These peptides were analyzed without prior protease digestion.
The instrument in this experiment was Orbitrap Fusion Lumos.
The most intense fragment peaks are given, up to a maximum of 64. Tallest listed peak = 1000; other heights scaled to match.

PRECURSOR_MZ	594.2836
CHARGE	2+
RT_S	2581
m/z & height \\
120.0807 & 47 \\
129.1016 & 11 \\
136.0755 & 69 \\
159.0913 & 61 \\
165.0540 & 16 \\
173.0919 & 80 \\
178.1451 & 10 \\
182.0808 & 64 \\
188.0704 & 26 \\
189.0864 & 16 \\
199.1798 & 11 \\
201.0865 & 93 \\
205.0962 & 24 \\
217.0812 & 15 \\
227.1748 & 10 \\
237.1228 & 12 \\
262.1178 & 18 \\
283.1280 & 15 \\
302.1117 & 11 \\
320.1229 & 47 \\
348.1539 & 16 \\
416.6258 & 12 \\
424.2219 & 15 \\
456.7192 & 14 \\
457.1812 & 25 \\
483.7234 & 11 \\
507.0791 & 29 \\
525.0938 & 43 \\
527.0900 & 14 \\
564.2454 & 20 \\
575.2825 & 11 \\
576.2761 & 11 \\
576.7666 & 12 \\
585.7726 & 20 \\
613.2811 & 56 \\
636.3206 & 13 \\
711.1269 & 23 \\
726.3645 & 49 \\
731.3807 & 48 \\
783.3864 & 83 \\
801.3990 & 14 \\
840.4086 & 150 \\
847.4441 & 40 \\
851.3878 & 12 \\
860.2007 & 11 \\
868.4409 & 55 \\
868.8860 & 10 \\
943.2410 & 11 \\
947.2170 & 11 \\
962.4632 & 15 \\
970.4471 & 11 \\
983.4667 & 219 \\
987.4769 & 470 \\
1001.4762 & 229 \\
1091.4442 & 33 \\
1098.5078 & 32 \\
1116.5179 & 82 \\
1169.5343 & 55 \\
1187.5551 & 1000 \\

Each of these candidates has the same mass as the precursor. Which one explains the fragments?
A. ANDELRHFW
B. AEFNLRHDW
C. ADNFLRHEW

B. The matched b and y ions number 3 for A, 14 for B and 4 for C.

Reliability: very high
Assigned peaks: y1 205.0962 | y2 320.1229 | y3 457.1812 | y4 613.2811 | y5 726.3645 | y6 840.4086 | y7 987.4769 | y8 1116.5179 | b2 201.0865 | b3 348.1539 | b5 575.2825 | b6 731.3807 | b7 868.4409 | b8 983.4667 | y2-H2O 302.1117 | y7-NH3 970.4471 | y8-H2O 1098.5078 | b8-NH3²⁺ 483.7234 | a2 173.0919 | parent-NH3²⁺ 585.7726 | parent 1187.5551 | internal-FN 262.1178 | immonium F 120.0807 | immonium W 159.0913